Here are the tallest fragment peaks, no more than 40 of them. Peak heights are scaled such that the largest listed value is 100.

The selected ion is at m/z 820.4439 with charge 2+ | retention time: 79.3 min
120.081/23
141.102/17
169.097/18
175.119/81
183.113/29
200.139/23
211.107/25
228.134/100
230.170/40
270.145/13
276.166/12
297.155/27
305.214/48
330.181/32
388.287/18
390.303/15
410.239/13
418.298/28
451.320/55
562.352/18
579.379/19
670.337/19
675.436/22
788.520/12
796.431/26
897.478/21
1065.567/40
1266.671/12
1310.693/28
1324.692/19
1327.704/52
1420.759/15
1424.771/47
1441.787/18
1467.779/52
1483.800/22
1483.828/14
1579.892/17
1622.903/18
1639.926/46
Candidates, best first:
* LNISFPATGC[Carbamidomethyl]QK[TMTpro] 0.99
Molecular formula: C66[13C]7H119N17[15N]2O21S
Error: +0.5 ppm
Cleavages seen: 6 of 11
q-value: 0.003
Protein match: Small ribosomal subunit protein eS6 (Rps6, P62754)
Organism: Mus musculus
Residues whose order the peaks leave open: L1-N2, I3-F5, P6-A7, G9-C10
Annotation:
120.081 → immonium F
200.139 → a2
211.107 → b2-NH3
228.134 → b2
270.145 → internal PAT
305.214 → intact tag
410.239 → b4-H2O
451.320 → y1
562.352 → y2-NH3
579.379 → y2
796.431 → y4
897.478 → y5
1065.567 → y7

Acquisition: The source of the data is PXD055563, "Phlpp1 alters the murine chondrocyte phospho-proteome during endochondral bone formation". The sample derives from Mus musculus. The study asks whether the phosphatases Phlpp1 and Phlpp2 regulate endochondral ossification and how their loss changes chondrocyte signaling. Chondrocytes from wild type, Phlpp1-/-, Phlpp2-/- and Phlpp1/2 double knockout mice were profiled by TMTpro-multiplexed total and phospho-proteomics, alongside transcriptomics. Sample details: material: chondrocytes; extract: total protein (unenriched); fraction: 08. The sample was digested using trypsin. The instrument in this experiment was Orbitrap Fusion Lumos.